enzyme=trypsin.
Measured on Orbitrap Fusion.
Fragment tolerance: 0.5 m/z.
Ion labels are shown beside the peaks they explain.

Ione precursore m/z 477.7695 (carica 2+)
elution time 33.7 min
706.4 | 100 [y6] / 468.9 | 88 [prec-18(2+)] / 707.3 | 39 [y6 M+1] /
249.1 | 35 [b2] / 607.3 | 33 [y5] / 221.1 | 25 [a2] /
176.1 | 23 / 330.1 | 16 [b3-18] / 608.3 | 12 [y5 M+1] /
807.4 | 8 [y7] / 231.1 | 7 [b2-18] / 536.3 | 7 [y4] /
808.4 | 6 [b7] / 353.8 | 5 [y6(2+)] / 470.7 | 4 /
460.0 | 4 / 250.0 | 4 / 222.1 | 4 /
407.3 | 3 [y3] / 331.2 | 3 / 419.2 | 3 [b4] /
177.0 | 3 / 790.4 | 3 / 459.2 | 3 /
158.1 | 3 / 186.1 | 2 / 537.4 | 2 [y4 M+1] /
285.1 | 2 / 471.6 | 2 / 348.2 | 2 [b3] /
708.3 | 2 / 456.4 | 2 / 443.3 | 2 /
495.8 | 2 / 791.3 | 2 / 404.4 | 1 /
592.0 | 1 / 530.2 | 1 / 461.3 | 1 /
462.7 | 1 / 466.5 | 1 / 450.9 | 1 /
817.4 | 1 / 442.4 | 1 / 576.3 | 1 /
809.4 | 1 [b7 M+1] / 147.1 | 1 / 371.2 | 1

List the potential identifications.
FTVAEFLK
P(correct): 99%
Other candidates: none close

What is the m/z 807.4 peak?
m/z 807.4 is y7: the last 7 residues (TVAEFLK), charge 1+.